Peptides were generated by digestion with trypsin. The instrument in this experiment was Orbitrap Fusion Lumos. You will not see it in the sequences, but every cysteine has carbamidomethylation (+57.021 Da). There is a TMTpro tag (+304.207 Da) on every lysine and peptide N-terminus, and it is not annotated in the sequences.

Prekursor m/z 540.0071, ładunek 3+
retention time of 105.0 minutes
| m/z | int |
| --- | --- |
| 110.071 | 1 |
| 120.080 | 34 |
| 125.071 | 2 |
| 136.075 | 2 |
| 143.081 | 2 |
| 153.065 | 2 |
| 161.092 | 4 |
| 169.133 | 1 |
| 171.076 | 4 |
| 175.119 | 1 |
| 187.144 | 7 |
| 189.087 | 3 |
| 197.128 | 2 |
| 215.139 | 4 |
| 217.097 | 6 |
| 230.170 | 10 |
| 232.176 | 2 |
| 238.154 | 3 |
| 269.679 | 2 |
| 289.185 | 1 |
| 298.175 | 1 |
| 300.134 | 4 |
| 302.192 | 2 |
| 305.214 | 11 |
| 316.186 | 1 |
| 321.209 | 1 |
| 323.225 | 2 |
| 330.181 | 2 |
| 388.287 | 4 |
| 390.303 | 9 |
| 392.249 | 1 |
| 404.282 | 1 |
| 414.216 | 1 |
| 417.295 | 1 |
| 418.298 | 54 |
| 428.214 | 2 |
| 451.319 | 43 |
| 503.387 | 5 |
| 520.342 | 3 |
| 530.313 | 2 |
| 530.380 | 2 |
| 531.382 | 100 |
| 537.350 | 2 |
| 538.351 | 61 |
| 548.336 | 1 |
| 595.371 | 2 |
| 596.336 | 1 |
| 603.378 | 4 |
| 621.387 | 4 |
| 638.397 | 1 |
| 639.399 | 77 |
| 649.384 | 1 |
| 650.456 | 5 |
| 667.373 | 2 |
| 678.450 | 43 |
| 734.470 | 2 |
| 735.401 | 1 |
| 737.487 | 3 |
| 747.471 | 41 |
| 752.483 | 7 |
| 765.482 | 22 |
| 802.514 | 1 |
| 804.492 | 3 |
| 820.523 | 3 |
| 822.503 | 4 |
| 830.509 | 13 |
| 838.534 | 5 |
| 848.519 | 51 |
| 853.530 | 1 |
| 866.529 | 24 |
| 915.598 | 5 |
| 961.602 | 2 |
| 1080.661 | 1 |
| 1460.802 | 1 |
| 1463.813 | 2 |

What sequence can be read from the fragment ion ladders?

The neutral mass of the precursor (m/z 540.0071, 3+) is 1616.999 Da.

The y ions, taken from the C-terminus, build up from water plus a proton (19.018):
y1 451.319: +432.301 = K(+304.21)
y2 538.351: +87.032 = S
y3 639.399: +101.048 = T
y4 752.483: +113.084 = L/I
y5 853.530: +101.047 = T
Last y ion to MH+: 764.48 = an unread stretch

b ions, from the N-terminus, starting at a proton (1.007):
b1 418.298: +417.291 = L/I with the terminal +304.21
b2 531.382: +113.084 = L/I
b3 678.450: +147.068 = F
b4 765.482: +87.032 = S
b5 866.529: +101.047 = T
b7 1080.661: +214.132 = a mass that would fit L/I + T
The whole peptide (MH+ - H2O) lies 519.34 above the last b ion, matching a mass that would fit K(+304.21) + S

Calculated mass 1617.000 Da; matched peptide LIFSTITSK. Note that the steps do not separate L from I.

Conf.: 0.99
Assigned peaks:
120.080	imm. F
161.092	internal-ST-28
171.076	internal-ST-18
187.144	internal-TI-28
189.087	internal-ST
197.128	internal-TI-18
215.139	internal-TI
269.679	y2^2
298.175	internal-TIT-18
305.214	whole tag
316.186	internal-TIT
390.303	a1
418.298	b1
451.319	y1
503.387	a2
520.342	y2-18
531.382	b2
538.351	y2
621.387	y3-18
639.399	y3
650.456	a3
678.450	b3
734.470	y4-18
737.487	a4
747.471	b4-18
752.483	y4
765.482	b4
838.534	a5
848.519	b5-18
853.530	y5
866.529	b5
961.602	b6-18
1080.661	b7